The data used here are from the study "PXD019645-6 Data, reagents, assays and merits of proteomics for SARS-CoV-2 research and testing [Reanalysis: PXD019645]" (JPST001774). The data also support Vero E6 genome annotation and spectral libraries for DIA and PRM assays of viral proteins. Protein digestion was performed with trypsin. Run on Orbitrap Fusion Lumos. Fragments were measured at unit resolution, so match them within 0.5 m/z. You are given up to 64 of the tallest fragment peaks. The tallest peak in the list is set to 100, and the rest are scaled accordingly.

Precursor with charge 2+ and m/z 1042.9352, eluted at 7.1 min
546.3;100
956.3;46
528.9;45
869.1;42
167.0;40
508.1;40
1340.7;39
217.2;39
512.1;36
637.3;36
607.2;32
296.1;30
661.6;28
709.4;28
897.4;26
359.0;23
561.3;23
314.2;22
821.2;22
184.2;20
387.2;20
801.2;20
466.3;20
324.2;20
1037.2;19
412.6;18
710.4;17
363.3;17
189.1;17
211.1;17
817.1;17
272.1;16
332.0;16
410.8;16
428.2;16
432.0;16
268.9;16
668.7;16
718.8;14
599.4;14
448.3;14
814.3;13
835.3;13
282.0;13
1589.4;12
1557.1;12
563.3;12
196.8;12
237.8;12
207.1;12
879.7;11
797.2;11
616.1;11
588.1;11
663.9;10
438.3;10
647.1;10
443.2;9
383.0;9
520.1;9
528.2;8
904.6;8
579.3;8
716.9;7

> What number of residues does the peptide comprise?
A total of 18 residues.

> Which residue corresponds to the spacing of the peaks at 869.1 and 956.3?
Peak-to-peak difference 87.2; matches serine (S), residue mass 87.0.

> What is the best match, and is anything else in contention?
TDTNPSESTPVSC(cam)YPC(cam)NR (99%)

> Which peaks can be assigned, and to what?
y4	546.3
y5	709.4
y6	869.1
y7	956.3
y11	1340.7
b2	217.2
b6	616.1
y2-NH3	272.1
y4-H2O	528.2
b5-NH3	512.1
b6-NH3	599.4
b8-H2O	814.3
a2	189.1

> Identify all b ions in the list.
b2 and b6.